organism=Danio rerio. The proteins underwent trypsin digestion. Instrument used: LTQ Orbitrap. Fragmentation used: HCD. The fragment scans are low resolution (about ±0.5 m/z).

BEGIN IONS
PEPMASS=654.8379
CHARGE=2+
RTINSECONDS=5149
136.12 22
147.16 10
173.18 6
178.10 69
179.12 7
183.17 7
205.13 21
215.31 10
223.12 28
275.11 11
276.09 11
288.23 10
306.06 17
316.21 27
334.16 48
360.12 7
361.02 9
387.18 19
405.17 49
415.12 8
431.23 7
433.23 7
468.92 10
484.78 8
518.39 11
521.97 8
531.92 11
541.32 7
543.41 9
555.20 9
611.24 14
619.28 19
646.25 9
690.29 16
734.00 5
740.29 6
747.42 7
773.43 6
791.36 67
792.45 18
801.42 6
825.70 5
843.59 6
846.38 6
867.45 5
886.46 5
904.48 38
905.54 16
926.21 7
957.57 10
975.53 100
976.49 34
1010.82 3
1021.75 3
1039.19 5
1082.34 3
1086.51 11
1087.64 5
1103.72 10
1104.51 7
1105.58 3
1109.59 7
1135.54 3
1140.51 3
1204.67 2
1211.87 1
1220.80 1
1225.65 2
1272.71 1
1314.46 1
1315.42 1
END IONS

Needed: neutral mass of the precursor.
Computed: 1307.661 Da. Method: (m/z − 1.00728) × 2.

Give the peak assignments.
147.16 -> y1 +K, 276.09 -> y2 +E, 791.36 -> y7, 904.48 -> y8 +I, 975.53 -> y9 +A, 1103.72 -> y10 +Q, 334.16 -> b2 +[Acetyl]-YQ, 957.57 -> y9-18, 1086.51 -> y10-17, 543.41 -> y10-18^2+, 316.21 -> b2-18, 178.10 -> a1, 306.06 -> a2, 387.18 -> b3-18 or y3-18, 405.17 -> y3 or b3, 518.39 -> y4 or b4, 619.28 -> y5 or b5, 690.29 -> b6 or y6, 136.12 -> imm Y, 792.45 -> y7 iso1, 905.54 -> y8 iso1, 976.49 -> y9 iso1, 1087.64 -> y10-17 iso1

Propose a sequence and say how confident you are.
[Acetyl]-YQAITATLEEK
Confidence in the match: 0.85
Could also be: another sequence or form (prob. 0.15)

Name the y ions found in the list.
y1, y2, y7, y8, y9 and y10.

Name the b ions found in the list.
b2.

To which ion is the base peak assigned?
The ion y9 accounts for m/z 975.53: the last 9 residues (AITATLEEK), charge 1+.

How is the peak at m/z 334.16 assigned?
m/z: 334.16 | Ion: b2 | Description: the first 2 residues (YQ), charge 1+